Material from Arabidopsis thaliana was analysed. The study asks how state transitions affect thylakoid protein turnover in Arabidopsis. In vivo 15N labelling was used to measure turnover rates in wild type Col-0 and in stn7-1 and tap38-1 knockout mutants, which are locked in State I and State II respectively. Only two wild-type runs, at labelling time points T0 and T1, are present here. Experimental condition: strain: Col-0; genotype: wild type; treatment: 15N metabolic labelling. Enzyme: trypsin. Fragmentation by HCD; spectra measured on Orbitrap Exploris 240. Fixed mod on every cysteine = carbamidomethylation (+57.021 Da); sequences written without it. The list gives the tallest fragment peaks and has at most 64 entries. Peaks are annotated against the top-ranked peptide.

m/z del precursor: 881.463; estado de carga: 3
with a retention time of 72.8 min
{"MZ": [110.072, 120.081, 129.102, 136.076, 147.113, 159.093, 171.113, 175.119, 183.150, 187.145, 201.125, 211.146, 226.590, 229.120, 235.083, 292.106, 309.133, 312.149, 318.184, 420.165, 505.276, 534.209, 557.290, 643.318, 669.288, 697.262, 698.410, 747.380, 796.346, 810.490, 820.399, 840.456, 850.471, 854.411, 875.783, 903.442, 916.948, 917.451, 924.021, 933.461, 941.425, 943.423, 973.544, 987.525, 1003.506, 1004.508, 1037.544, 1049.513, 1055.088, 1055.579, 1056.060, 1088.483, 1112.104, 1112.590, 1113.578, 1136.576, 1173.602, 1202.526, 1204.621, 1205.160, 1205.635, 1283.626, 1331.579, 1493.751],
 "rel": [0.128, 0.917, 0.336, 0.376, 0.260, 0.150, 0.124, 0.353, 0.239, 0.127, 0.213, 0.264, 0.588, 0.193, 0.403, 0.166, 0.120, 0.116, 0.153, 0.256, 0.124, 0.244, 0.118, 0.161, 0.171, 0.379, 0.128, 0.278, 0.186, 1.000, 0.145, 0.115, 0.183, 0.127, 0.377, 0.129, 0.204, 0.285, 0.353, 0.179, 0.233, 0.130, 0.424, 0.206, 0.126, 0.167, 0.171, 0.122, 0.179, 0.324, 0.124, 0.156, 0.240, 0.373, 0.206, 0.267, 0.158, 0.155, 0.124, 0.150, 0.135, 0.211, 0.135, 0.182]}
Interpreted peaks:
mz,ion
175.12,y1 +R
810.49,y8
850.47,y16^2
924.02,y17^2 +F
973.54,y18^2 +V
1055.09,y19^2 +Y
1112.10,y20^2 +N
1204.62,y22^2 +GQ
235.08,b2 +HN(-17.03)
292.11,b3 +G
420.17,b4 +Q
534.21,b5 +N
697.26,b6 +Y
796.35,b7 +V
943.42,b8 +F
916.95,b16^2
1049.51,b19^2 +PPA
875.78,precursor-NH3^3
171.11,internal GI
201.13,internal IS
318.18,internal VFA
110.07,imm. H
120.08,imm. F
136.08,imm. Y
917.45,b16^2 iso1
Putative peptide: HN(-17.03)GQNYVFALLTGYRDPPAGISIR
Probability correct: 40%
Precursor neutral mass: 2641.367 Da